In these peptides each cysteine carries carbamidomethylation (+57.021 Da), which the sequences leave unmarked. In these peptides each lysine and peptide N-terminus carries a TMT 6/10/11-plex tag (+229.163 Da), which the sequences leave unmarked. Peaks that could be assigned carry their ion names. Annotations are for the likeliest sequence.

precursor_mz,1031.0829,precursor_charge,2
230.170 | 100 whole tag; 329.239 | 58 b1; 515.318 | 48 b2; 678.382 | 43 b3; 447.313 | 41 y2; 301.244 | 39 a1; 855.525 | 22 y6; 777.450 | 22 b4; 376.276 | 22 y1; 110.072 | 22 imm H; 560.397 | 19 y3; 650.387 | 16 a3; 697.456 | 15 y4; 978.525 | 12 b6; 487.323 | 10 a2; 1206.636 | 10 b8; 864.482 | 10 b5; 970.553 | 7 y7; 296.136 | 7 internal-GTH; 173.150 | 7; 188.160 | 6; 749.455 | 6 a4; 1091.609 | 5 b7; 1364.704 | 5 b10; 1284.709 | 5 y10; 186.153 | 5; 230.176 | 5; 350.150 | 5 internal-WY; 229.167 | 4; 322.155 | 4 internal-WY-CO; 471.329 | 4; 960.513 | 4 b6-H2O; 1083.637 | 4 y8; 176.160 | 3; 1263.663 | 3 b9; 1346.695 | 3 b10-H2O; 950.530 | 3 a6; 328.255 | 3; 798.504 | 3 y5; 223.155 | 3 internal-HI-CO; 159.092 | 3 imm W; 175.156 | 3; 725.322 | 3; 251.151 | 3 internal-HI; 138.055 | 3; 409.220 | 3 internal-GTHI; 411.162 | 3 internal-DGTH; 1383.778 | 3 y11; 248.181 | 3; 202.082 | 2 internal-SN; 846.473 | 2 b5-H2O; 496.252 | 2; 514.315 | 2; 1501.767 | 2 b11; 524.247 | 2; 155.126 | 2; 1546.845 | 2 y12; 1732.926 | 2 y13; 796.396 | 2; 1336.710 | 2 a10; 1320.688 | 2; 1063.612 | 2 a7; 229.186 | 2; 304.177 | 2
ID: VWYVSNIDGTHIAK
Certainty: 99%
Mods: only the fixed ones
Calculated monoisotopic mass: 2060.1461 Da
Precursor mass error: +2.5 ppm
Matched intensity: 91%
Source protein: Glucose-6-phosphate isomerase (GPI, P06744)
Protein's organism: Homo sapiens
Precursor neutral mass: 2060.151 Da
Order not fixed by the main ion series: none

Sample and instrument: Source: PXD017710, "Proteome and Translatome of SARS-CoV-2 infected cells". Material from Homo sapiens was analysed. Experimental condition: run type: fraction series; material: cells; fraction: 8. Enzymatic digestion was performed using trypsin. Acquisition: HCD on Q Exactive HF.